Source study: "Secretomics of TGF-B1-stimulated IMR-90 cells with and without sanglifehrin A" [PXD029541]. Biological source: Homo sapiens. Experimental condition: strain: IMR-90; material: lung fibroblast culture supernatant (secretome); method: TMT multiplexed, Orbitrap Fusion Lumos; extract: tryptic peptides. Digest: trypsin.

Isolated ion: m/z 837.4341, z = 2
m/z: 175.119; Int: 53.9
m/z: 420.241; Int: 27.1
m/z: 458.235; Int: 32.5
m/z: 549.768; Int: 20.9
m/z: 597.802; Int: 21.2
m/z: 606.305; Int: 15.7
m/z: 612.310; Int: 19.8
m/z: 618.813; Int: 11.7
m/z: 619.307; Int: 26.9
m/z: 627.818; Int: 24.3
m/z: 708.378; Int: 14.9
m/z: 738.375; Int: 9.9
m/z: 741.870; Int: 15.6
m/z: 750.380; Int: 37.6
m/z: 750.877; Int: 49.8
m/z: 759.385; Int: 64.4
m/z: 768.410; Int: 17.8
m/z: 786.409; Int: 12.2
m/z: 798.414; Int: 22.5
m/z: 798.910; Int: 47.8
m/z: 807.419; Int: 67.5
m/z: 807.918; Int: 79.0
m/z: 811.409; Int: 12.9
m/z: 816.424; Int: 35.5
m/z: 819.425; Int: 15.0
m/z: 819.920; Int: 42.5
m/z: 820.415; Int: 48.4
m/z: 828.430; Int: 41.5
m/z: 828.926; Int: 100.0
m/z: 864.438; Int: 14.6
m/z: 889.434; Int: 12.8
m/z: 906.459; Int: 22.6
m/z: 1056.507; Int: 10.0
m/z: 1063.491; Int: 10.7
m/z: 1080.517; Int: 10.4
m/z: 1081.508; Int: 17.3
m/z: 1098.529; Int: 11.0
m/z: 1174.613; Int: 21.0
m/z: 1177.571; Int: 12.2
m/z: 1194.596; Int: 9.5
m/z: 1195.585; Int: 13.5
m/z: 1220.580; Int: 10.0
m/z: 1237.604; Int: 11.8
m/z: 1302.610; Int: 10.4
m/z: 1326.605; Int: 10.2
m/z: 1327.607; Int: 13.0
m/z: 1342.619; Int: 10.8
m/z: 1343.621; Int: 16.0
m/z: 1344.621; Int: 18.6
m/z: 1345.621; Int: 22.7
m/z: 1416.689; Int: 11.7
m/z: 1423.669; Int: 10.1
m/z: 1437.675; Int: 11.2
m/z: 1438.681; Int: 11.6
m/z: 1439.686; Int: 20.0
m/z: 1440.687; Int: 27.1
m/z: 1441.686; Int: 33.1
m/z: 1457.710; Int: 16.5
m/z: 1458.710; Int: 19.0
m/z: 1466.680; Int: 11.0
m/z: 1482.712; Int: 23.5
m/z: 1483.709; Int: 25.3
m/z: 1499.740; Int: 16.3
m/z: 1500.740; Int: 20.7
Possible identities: {"[+304.2071]-DGESGRPGRPGER": "90%"}
Mass error: -1.8 ppm
Cleavages seen: 5 of 12
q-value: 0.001
Protein match: Collagen alpha-1(III) chain (COL3A1, P02461)
Protein positions: 230-242
Ions assigned: y1 (175.119), y4 (458.235), y7 (768.410), y12^2 (627.818), b1 (420.241), b3 (606.305), b6 (906.459), b12 (1499.740), b12^2 (750.380), y12-NH3 (1237.604), y12-H2O^2 (618.813), y12-NH3^2 (619.307), b6-NH3 (889.434), b12-NH3 (1482.712), b12-NH3^2 (741.870), precursor-H2O^2 (828.430), precursor-NH3^2 (828.926), b12^2 13C (750.877), b12-NH3 13C (1483.709), b12 13C (1500.740)